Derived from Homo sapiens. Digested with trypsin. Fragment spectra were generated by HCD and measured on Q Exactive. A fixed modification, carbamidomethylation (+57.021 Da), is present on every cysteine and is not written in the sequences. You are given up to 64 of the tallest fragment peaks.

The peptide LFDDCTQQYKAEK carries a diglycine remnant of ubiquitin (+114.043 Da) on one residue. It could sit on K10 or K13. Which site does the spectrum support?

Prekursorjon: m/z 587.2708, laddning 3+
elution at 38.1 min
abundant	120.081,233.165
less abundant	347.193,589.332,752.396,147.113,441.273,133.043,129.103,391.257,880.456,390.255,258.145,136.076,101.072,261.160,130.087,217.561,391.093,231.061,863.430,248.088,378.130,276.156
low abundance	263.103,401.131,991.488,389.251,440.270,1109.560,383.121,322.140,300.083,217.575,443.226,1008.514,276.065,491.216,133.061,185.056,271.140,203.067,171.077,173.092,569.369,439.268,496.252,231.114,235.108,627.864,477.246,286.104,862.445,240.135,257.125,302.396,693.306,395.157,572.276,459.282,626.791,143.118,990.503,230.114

Assigned site K10: LFDDCTQQYK[GG]AEK. For y1+ at 147.113, y2+ at 276.156 and y3+ at 347.193, K10 gives a match and placement on K13 gives none.

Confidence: 99%
Identified fragments:
  101.07 imm(Q)
  120.08 imm(F)
  129.10 y1-H2O+
  130.09 y1-NH3+
  133.04 imm(C(cam))
  136.08 imm(Y)
  147.11 y1+
  203.07 internal DD-CO
  230.11 internal TQ
  231.06 internal DD
  233.17 a2+
  235.11 internal FD-CO
  257.13 internal QQ
  258.15 y2-H2O+
  261.16 b2+
  263.10 internal FD
  276.07 internal DC
  276.16 y2+
  347.19 y3+
  378.13 internal FDD
  391.09 internal DDC
  443.23 internal K[GG]AE
  477.25 internal YK[GG]A
  491.22 b4+
  496.25 y7-NH3++
  589.33 y4+
  626.79 y9-NH3++
  752.40 y5+
  862.45 y6-H2O+
  863.43 y6-NH3+
  880.46 y6+
  990.50 y7-H2O+
  991.49 y7-NH3+
  1008.51 y7+
  1109.56 y8+